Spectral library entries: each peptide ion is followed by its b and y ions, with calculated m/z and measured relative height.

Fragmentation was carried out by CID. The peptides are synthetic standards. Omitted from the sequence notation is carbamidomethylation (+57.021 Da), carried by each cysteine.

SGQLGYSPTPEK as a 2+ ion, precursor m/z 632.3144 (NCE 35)
273.119: 20 [b3+]
276.155: 1 [y2+]
329.674: 1 [y6++]
373.208: 32 [y3+]
386.203: 22 [b4+]
411.206: 1 [y7++]
439.716: 1 [y8++]
443.225: 12 [b5+]
474.256: 2 [y4+]
496.258: 1 [y9++]
560.288: 6 [y10++]
571.309: 32 [y5+]
588.798: 10 [y11++]
606.288: 29 [b6+]
658.341: 65 [y6+]
693.320: 13 [b7+]
790.373: 1 [b8+]
821.404: 34 [y7+]
878.425: 100 [y8+]
891.421: 26 [b9+]
988.473: 1 [b10+]
991.509: 33 [y9+]
1117.516: 6 [b11+]
1119.568: 1 [y10+]
1176.589: 1 [y11+]

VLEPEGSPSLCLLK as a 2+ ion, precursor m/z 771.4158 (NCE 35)
260.197: 1 [y2+]
342.202: 5 [b3+]
373.281: 1 [y3+]
415.744: 1 [y7++]
439.255: 1 [b4+]
459.260: 1 [y8++]
533.312: 3 [y4+]
552.292: 1 [y10++]
568.298: 1 [b5+]
600.818: 100 [y11++]
625.319: 2 [b6+]
646.396: 1 [y5+]
665.340: 14 [y12++]
712.351: 5 [b7+]
721.882: 1 [y13++]
733.428: 1 [y6+]
809.404: 1 [b8+]
830.480: 22 [y7+]
896.436: 1 [b9+]
917.512: 4 [y8+]
974.534: 8 [y9+]
1009.520: 1 [b10+]
1103.577: 1 [y10+]
1169.551: 1 [b11+]
1200.629: 37 [y11+]
1282.635: 1 [b12+]
1329.672: 3 [y12+]
1395.719: 2 [b13+]
1442.756: 1 [y13+]

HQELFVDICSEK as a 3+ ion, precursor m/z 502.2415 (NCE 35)
147.113: 1 [y1+]
182.097: 3 [y3++]
198.087: 1 [b3++]
254.629: 2 [b4++]
262.113: 4 [y4++]
266.125: 2 [b2+]
276.155: 3 [y2+]
318.655: 14 [y5++]
328.164: 21 [b5++]
363.187: 18 [y3+]
376.168: 31 [y6++]
377.698: 67 [b6++]
395.167: 6 [b3+]
425.702: 39 [y7++]
435.211: 18 [b7++]
491.753: 47 [b8++]
508.251: 21 [b4+]
523.218: 41 [y4+]
555.779: 4 [y9++]
571.769: 10 [b9++]
615.285: 6 [b10++]
620.300: 2 [y10++]
636.302: 26 [y5+]
655.320: 100 [b5+]
679.806: 7 [b11++]
684.329: 2 [y11++]
751.329: 88 [y6+]
754.388: 20 [b6+]
850.398: 19 [y7+]
869.415: 18 [b7+]
982.499: 2 [b8+]
997.466: 2 [y8+]

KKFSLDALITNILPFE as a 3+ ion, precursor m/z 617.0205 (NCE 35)
246.152: 1 [b4++]
257.197: 1 [b2+]
295.129: 3 [y2+]
360.208: 1 [b6++]
392.182: 29 [y3+]
395.727: 1 [b7++]
404.266: 1 [b3+]
452.269: 3 [b8++]
491.298: 1 [b4+]
505.266: 4 [y4+]
508.811: 2 [b9++]
559.334: 3 [b10++]
604.382: 3 [b5+]
618.350: 1 [y5+]
672.898: 7 [b12++]
719.409: 1 [b6+]
729.440: 100 [b13++]
732.393: 2 [y6+]
777.966: 7 [b14++]
790.446: 2 [b7+]
833.440: 1 [y7+]
903.530: 1 [b8+]
946.524: 1 [y8+]
1016.614: 1 [b9+]
1059.609: 1 [y9+]
1117.662: 1 [b10+]
1130.646: 1 [y10+]
1231.704: 1 [b11+]
1245.672: 1 [y11+]
1344.789: 1 [b12+]
1358.757: 1 [y12+]
1445.789: 1 [y13+]
1592.857: 1 [y14+]

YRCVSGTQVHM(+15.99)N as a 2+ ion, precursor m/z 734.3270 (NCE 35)
280.096: 8 [y2+]
320.172: 4 [b2+]
417.155: 23 [y3+]
476.719: 1 [b8++]
480.202: 2 [b3+]
494.729: 1 [y9++]
516.224: 8 [y4+]
526.253: 3 [b9++]
579.271: 10 [b4+]
594.783: 63 [b10++]
644.282: 4 [y5+]
652.795: 3 [y11++]
666.303: 11 [b5+]
668.300: 100 [b11++]
723.324: 2 [b6+]
745.330: 3 [y6+]
802.351: 9 [y7+]
824.372: 8 [b7+]
889.383: 14 [y8+]
952.431: 19 [b8+]
988.452: 1 [y9+]
1051.499: 84 [b9+]
1148.482: 5 [y10+]
1188.558: 21 [b10+]
1335.593: 1 [b11+]

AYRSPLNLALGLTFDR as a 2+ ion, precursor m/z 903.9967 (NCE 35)
290.146: 2 [y2+]
391.209: 18 [b3+]
437.214: 6 [y3+]
458.256: 5 [b8++]
478.241: 11 [b4+]
493.775: 9 [b9++]
503.290: 5 [y9++]
538.262: 9 [y4+]
550.317: 3 [b10++]
560.311: 4 [y10++]
575.294: 6 [b5+]
616.854: 1 [y11++]
635.369: 28 [b12++]
651.346: 8 [y5+]
665.380: 8 [y12++]
685.893: 11 [b13++]
688.378: 10 [b6+]
708.367: 28 [y6+]
759.427: 13 [b14++]
786.946: 28 [y14++]
802.421: 19 [b7+]
816.941: 14 [b15++]
821.452: 28 [y7+]
868.478: 60 [y15++]
892.489: 34 [y8+]
915.505: 11 [b8+]
986.542: 16 [b9+]
1005.573: 19 [y9+]
1099.626: 34 [b10+]
1119.616: 13 [y10+]
1156.647: 19 [b11+]
1232.700: 14 [y11+]
1269.731: 12 [b12+]
1329.753: 42 [y12+]
1370.779: 5 [b13+]
1416.785: 37 [y13+]
1517.848: 5 [b14+]
1572.886: 1 [y14+]
1632.874: 100 [b15+]
1735.949: 1 [y15+]

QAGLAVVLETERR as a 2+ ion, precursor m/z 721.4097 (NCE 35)
257.124: 3 [b3+]
331.220: 100 [y2+]
370.208: 7 [b4+]
402.222: 2 [y6++]
441.246: 9 [b5+]
451.756: 6 [y7++]
460.263: 4 [y3+]
501.291: 14 [y8++]
536.809: 15 [y9++]
540.314: 14 [b6+]
561.310: 53 [y4+]
593.351: 17 [y10++]
621.862: 44 [y11++]
634.354: 14 [b12++]
639.382: 13 [b7+]
657.380: 25 [y12++]
690.353: 42 [y5+]
752.466: 11 [b8+]
803.437: 19 [y6+]
881.509: 13 [b9+]
902.505: 28 [y7+]
982.557: 4 [b10+]
1001.574: 16 [y8+]
1072.611: 15 [y9+]
1111.599: 20 [b11+]
1185.695: 2 [y10+]
1242.716: 4 [y11+]
1267.700: 50 [b12+]
1313.754: 2 [y12+]

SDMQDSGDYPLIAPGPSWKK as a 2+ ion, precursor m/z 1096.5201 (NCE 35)
334.107: 1 [b3+]
461.287: 2 [y3+]
462.165: 3 [b4+]
548.319: 1 [y4+]
577.192: 5 [b5+]
597.356: 2 [y11++]
645.372: 6 [y5+]
664.224: 2 [b6+]
678.887: 2 [y12++]
702.393: 9 [y6+]
721.246: 2 [b7+]
736.401: 1 [y13++]
799.446: 100 [y7+]
808.428: 15 [y15++]
836.273: 16 [b8+]
870.483: 77 [y8+]
983.567: 12 [y9+]
999.336: 15 [b9+]
1193.704: 49 [y11+]
1209.473: 6 [b11+]
1322.557: 18 [b12+]
1356.767: 43 [y12+]
1393.594: 21 [b13+]
1471.794: 3 [y13+]
1490.647: 1 [b14+]
1528.816: 6 [y14+]
1547.668: 1 [b15+]
1615.848: 7 [y15+]
1644.721: 1 [b16+]
1730.875: 3 [y16+]
1731.753: 4 [b17+]
1858.933: 1 [y17+]
1917.832: 1 [b18+]

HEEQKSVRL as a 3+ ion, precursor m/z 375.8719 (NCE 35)
132.102: 1 [y1+]
194.139: 1 [y3++]
237.655: 9 [y4++]
262.609: 1 [b4++]
267.109: 21 [b2+]
288.203: 12 [y2+]
301.703: 8 [y5++]
326.656: 7 [b5++]
365.732: 29 [y6++]
370.172: 52 [b6++]
387.271: 25 [y3+]
396.151: 40 [b3+]
419.706: 1 [b7++]
430.253: 6 [y7++]
474.303: 100 [y4+]
494.775: 24 [y8++]
497.757: 3 [b8++]
524.210: 25 [b4+]
602.398: 6 [y5+]
652.305: 8 [b5+]
730.457: 1 [y6+]
739.337: 1 [b6+]
838.405: 1 [b7+]

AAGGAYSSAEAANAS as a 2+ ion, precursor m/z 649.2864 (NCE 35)
200.103: 1 [b3+]
257.124: 8 [b4+]
291.130: 22 [y3+]
328.162: 19 [b5+]
362.167: 9 [y4+]
433.204: 21 [y5+]
491.225: 33 [b6+]
562.247: 20 [y6+]
578.257: 20 [b7+]
633.284: 11 [y7+]
665.289: 6 [b8+]
720.316: 12 [y8+]
736.326: 19 [b9+]
807.348: 23 [y9+]
865.369: 53 [b10+]
936.406: 39 [b11+]
970.411: 11 [y10+]
1007.443: 100 [b12+]
1041.448: 1 [y11+]
1098.470: 1 [y12+]
1121.486: 32 [b13+]
1155.491: 1 [y13+]
1192.523: 2 [b14+]